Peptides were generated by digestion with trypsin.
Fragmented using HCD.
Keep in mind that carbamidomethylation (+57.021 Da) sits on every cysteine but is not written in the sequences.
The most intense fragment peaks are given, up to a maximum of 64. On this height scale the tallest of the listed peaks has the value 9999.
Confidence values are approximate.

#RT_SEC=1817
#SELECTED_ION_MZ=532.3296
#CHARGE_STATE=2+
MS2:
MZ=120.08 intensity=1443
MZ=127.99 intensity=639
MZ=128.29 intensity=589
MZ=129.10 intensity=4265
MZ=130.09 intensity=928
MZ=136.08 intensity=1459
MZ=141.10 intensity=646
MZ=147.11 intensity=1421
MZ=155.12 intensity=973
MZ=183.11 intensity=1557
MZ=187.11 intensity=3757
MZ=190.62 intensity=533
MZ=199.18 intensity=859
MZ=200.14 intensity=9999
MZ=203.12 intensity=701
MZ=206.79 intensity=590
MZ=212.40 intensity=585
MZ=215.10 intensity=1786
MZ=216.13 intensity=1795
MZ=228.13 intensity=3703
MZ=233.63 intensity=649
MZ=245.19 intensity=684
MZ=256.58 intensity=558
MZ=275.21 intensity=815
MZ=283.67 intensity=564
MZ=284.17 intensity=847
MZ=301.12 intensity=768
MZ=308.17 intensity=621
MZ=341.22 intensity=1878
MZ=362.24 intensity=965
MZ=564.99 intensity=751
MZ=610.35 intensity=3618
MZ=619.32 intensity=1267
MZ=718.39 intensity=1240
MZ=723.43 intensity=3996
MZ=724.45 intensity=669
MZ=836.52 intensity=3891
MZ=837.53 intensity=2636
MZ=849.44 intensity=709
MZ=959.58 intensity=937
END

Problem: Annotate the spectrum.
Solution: 147.11 y1, 275.21 y2, 362.24 y3, 610.35 y5, 723.43 y6, 836.52 y7, 228.13 b2, 341.22 b3, 129.10 y1-H2O, 130.09 y1-NH3, 200.14 a2, 216.13 SK internal, 120.08 imm(F)

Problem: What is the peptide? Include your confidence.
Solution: NLLITFSKK
Probability correct: 99%